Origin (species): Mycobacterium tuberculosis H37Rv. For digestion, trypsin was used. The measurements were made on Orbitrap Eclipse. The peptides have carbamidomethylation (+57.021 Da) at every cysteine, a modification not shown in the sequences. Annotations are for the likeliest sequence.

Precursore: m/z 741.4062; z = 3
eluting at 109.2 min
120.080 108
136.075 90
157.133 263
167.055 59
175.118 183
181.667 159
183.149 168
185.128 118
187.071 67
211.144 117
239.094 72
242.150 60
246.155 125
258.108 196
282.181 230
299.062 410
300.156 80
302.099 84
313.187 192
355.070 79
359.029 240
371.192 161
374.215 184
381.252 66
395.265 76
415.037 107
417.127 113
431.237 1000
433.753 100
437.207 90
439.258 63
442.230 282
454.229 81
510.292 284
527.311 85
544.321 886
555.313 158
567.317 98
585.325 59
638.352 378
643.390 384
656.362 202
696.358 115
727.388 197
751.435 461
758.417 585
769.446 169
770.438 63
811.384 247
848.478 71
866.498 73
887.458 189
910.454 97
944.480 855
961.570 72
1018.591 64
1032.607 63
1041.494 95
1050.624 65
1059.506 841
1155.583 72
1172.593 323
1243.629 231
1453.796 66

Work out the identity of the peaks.
y4	431.237
y5	544.321
y9	944.480
y10	1059.506
y7	758.417
b7-H2O	751.435
y6	643.390
b6-H2O	638.352
y11	1172.593
int(PLALD)	510.292
b4	442.230
a2	157.133
y12	1243.629
int(PLA)	282.181
b6	656.362
y14²⁺	727.388
int(QE)	258.108
b3	313.187
y8	887.458
y3	374.215
y1	175.118
b7	769.446
int(LP-CO)	183.149
int(IQE)	371.192
b5	555.313
y2	246.155
b2	185.128
int(LP)	211.144
int(DGED)	417.127
int(PLALDG)	567.317
y10-H2O	1041.494
int(DGE)	302.099
int(ALD)	300.156
int(LPLA)	395.265
b8	866.498
b9-H2O	961.570
int(GE)	187.071
b10	1050.624
b10-H2O	1032.607
int(IQ)	242.150

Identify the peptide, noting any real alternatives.
1. AIQELTLPLALDGEDVIGQAR [99%]

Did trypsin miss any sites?
No.